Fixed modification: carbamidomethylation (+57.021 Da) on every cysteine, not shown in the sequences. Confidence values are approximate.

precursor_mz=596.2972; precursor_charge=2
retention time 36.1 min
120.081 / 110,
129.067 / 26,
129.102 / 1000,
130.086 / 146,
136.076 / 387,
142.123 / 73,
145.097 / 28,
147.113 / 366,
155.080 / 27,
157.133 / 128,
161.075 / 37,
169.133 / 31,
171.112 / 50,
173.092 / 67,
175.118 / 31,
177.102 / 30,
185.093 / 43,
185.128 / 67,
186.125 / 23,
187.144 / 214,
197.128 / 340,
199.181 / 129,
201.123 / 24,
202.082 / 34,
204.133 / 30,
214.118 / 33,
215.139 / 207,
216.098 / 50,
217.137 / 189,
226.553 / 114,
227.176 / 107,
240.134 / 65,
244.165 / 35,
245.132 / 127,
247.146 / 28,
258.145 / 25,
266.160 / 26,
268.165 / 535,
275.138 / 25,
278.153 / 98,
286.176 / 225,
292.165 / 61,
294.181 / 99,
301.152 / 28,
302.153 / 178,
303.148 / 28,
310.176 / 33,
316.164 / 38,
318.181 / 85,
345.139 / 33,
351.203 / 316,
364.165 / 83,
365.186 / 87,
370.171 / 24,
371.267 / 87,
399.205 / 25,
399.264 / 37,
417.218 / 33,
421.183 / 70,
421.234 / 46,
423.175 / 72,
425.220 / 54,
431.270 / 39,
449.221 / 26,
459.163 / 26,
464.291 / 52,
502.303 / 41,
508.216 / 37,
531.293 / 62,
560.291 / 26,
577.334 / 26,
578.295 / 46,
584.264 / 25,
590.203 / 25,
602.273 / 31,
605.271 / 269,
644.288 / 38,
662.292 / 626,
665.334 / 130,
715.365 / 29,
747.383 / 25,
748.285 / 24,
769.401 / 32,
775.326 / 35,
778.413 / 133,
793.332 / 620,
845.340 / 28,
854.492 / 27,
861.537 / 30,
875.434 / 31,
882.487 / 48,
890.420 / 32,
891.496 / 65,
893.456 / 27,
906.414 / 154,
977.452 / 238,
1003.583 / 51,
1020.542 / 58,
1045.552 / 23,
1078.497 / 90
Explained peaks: {"y1 +K": 147.113, "y2 +G": 204.133, "y3 +C": 364.165, "y4 +G": 421.183, "y5 +S": 508.216, "y6 +P": 605.271, "y7 +G": 662.292, "y8 +M": 793.332, "y9 +I": 906.414, "y10 +A": 977.452, "y11 +T": 1078.497, "b2 +IT": 215.139, "b3 +A": 286.176, "b4 +I": 399.264, "y1-H2O": 129.102, "y1-NH3": 130.086, "y2-H2O": 186.125, "y7-H2O": 644.288, "y8-H2O": 775.326, "b2-H2O": 197.128, "b3-H2O": 268.165, "a2": 187.144, "a4": 371.267, "internal TA-CO": 145.097, "internal GP": 155.080, "internal AI-CO": 157.133, "internal TA": 173.092, "internal PS": 185.093, "internal AI": 185.128, "internal IM-CO": 217.137, "internal IM": 245.132, "internal IMG": 302.153, "internal IMGP": 399.205, "internal TAIM": 417.218, "internal PSGCG": 459.163}
Proposed sequence: ITAIMGPSGCGK
P(correct): 99%
Alternative assignments: -
PTMs: only the fixed ones | Elemental formula: C49H86N14O16S2 | Calculated mass: 1190.5788 Da | Precursor mass error: +0.9 ppm | Backbone bonds with an ion: 11 of 11 | Species: Fervidobacterium pennivorans | Order not shown by the fragments: none

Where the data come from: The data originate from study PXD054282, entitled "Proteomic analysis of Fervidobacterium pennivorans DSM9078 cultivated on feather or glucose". Taxonomy: Fervidobacterium pennivorans DSM 9078. Recorded for this sample: strain: DSM 9078; genome: CP003260. Proteins were proteolysed with trypsin. For these measurements the instrument was Orbitrap Exploris 480.